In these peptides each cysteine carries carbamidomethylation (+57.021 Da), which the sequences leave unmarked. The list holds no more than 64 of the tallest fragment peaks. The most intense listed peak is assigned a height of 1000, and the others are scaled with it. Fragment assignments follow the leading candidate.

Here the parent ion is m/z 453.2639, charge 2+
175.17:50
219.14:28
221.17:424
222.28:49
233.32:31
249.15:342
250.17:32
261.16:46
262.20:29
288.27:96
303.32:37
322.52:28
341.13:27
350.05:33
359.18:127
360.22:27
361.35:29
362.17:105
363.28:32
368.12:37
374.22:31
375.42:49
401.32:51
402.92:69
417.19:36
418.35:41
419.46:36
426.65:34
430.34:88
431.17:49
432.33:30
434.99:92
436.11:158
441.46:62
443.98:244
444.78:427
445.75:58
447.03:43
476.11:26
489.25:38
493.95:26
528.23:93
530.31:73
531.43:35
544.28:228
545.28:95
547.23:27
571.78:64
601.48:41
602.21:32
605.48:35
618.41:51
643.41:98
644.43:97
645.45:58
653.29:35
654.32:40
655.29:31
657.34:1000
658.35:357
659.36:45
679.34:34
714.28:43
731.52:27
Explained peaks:
- 175.17: y1
- 288.27: y2
- 359.18: y3
- 430.34: y4
- 544.28: y5
- 657.34: y6
- 249.15: b2
- 362.17: b3
- 476.11: b4
- 547.23: b5
- 618.41: b6
- 731.52: b7
- 530.31: b5-NH3
- 221.17: a2
- 360.22: y3 M+1
- 363.28: b3 M+1
- 531.43: b5-NH3 M+1
- 545.28: y5 M+1
- 658.35: y6 M+1
First choice: TFLNAAIR (confident, 99%)
Chemical formula: C41H68N12O11; Calculated mass: 904.5131 Da; Mass error: +0.2 ppm; Bonds covered: 6 of 7; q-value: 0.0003; Protein match: Plant heme peroxidase family profile domain-containing protein (KP509_09G055900, A0A8T2U0F1); Protein positions: 203-210; Taxon: Ceratopteris richardii; Order taken from the database: T1-F2

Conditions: The biological source of the sample is Ceratopteris richardii. Native protein complexes of fern (Ceratopteris richardii) frond extract were separated by size exclusion chromatography to profile co-fractionating proteins. Runs are consecutive fractions of a single separation, with no treatment comparison. Experimental condition: run type: fraction series; material: frond extract; extract: native extract, size exclusion chromatography. Proteins were proteolysed with trypsin. The spectra were recorded on Orbitrap Fusion. Fragment m/z values are accurate only to about 0.5.